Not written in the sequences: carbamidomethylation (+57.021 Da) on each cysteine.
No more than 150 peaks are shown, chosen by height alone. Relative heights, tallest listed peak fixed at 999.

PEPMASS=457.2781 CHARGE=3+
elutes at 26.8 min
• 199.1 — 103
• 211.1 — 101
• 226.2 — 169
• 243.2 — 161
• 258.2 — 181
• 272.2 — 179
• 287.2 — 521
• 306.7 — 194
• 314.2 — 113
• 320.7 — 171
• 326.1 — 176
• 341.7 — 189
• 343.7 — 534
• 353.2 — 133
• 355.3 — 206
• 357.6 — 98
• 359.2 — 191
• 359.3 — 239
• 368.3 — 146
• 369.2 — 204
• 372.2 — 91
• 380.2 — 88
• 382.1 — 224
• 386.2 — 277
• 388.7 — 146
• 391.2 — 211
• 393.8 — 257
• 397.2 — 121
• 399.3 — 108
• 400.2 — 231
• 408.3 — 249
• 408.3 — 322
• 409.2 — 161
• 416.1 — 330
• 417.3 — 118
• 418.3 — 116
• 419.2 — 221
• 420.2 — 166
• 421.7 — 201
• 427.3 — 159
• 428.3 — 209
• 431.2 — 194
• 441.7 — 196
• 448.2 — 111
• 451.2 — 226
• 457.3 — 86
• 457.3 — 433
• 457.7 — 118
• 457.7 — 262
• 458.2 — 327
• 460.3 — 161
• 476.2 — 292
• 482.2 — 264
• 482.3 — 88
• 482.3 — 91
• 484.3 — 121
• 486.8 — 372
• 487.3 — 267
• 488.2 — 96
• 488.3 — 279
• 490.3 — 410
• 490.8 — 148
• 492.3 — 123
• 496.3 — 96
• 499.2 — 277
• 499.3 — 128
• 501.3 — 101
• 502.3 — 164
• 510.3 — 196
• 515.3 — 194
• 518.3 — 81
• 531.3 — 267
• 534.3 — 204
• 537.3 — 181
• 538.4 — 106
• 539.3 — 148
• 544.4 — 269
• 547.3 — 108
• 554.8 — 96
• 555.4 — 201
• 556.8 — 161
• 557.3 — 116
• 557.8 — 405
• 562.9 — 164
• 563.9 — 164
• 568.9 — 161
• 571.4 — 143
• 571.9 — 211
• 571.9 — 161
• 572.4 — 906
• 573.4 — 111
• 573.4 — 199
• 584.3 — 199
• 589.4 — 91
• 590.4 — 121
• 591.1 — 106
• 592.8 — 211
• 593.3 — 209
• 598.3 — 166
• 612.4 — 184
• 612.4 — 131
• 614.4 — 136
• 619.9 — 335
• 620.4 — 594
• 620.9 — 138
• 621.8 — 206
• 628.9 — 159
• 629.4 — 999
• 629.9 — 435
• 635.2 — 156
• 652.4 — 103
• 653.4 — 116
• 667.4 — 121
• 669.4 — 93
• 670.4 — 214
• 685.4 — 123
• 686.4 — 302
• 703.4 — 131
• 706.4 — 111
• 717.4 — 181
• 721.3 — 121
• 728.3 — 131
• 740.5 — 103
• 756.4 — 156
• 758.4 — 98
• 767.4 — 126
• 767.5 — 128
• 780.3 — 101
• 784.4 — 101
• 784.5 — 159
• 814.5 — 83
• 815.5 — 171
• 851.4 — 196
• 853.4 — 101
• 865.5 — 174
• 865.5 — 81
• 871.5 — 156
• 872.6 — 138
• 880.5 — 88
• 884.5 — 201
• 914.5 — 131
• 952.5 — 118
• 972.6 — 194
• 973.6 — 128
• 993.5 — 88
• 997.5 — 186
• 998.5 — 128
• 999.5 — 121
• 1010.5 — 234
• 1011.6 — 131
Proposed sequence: LNGLTGKPVMVKL, very strong
PTMs: none
Monoisotopic mass: 1368.8163 Da
Precursor error: -2.8 ppm
Backbone bonds with an ion: 10 of 12
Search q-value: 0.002
Protein: Small nuclear ribonucleoprotein F (SNRPF, P62306)
Protein's organism: Homo sapiens
Residues the ladder does not order: G3-L4, V11-K12
Peaks accounted for: 343.7 y6++ | 359.3 y3 | 486.8 y9++ | 490.3 y4 | 499.3 b5 | 571.9 y11++ | 589.4 y5 | 619.9 b12++ | 628.9 y12++ | 686.4 y6 | 814.5 y7 | 871.5 y8 | 880.5 b9 | 972.6 y9 | 973.6 y9 isotope

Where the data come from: Sample origin: Homo sapiens. Conditions of this sample: material: neural retina; clinical group: healthy (no visual impairment). Protease: chymotrypsin. MS instrument: timsTOF Pro 2. The fragment scans are low resolution (about ±0.5 m/z).